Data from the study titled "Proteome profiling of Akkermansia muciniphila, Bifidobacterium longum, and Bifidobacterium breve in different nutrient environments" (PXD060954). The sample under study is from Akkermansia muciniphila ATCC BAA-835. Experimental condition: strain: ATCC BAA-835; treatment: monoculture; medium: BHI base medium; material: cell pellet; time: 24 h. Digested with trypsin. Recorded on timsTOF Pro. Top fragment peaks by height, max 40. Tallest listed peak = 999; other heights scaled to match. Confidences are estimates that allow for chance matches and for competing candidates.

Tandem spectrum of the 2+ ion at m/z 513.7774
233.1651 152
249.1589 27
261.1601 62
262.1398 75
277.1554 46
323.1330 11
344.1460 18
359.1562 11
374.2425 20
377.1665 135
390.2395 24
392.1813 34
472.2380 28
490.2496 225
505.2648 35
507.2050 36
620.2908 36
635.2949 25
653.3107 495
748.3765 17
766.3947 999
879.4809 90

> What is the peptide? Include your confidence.
FIIYLDDK, 0.99

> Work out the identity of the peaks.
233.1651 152 a2
249.1589 27 internal IY-CO
261.1601 62 b2
262.1398 75 y2
277.1554 46 internal IY
323.1330 11 unassigned
344.1460 18 internal LDD
359.1562 11 y3-H2O
374.2425 20 b3
377.1665 135 y3
390.2395 24 internal IIY
392.1813 34 internal YLD
472.2380 28 y4-H2O
490.2496 225 y4
505.2648 35 precursor-NH3^2+
507.2050 36 internal YLDD
620.2908 36 unassigned
635.2949 25 y5-H2O
653.3107 495 y5
748.3765 17 y6-H2O
766.3947 999 y6
879.4809 90 y7

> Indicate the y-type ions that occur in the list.
y2, y3, y4, y5, y6 and y7.